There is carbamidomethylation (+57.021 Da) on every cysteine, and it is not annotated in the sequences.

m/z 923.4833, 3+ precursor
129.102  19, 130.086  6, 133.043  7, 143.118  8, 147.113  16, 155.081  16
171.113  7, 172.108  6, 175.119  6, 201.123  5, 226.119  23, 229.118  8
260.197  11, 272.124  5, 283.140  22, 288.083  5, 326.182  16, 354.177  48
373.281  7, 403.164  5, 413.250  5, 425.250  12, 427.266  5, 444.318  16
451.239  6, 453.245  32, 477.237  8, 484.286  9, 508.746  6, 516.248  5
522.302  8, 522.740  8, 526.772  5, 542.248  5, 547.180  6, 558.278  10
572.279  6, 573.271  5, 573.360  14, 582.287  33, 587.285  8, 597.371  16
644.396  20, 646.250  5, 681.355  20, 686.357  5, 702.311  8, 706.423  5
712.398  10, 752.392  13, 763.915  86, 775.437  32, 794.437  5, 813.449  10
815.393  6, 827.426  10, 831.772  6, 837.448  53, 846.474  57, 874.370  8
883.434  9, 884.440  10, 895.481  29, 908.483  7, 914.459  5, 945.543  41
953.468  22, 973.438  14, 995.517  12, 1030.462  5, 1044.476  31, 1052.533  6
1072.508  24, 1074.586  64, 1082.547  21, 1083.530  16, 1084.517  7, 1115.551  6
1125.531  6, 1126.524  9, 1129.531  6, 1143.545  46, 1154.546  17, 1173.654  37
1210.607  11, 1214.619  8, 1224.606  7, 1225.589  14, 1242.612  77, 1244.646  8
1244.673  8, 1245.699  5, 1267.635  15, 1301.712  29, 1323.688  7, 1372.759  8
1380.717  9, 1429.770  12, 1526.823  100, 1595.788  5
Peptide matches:
  AVKNAIDDGCVVPGAGAVEVAMAEALIK: 99%
Formula: C119H202N32O39S2
Monoisotopic mass: 2767.4248 Da
Share of listed intensity explained: 69%
Backbone bonds with an ion: 24 of 27
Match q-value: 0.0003
Species: Homo sapiens
Neutral mass: 2767.428 Da
Peaks accounted for: 147.113: y1+ | 260.197: y2+ | 373.281: y3+ | 444.318: y4+ | 573.360: y5+ | 644.396: y6+ | 775.437: y7+ | 846.474: y8+ | 945.543: y9+ | 1074.586: y10+ | 1173.654: y11+ | 1301.712: y13+ | 1372.759: y14+ | 1429.770: y15+ | 1526.823: y16+ | 763.915: y16++ | 813.449: y17++ | 171.113: b2+ | 413.250: b4+ | 484.286: b5+ | 597.371: b6+ | 712.398: b7+ | 827.426: b8+ | 884.440: b9+ | 1044.476: b10+ | 522.740: b10++ | 1143.545: b11+ | 572.279: b11++ | 1242.612: b12+ | 1595.788: b17+ | 129.102: y1-H2O+ | 130.086: y1-NH3+ | 1125.531: b11-H2O+ | 1126.524: b11-NH3+ | 1224.606: b12-H2O+ | 1225.589: b12-NH3+ | 953.468: b20-NH3++ | 1154.546: b24-NH3++ | 143.118: a2+ | 1115.551: a11+ | 1214.619: a12+ | 155.081: int. PG | 201.123: int. ID-CO | 226.119: int. PGA | 229.118: int. ID | 272.124: int. AEA | 283.140: int. PGAG | 288.083: int. DDG | 354.177: int. PGAGA | 403.164: int. AMAE | 427.266: int. KNAI | 453.245: int. PGAGAV | 133.043: imm. C(cam)

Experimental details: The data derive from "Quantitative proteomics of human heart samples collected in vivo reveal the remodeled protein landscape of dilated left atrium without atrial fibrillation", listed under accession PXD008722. The specimen is from Homo sapiens. Protein cleavage by trypsin. Mass spectrometer: Q Exactive. Fragmentation method: HCD.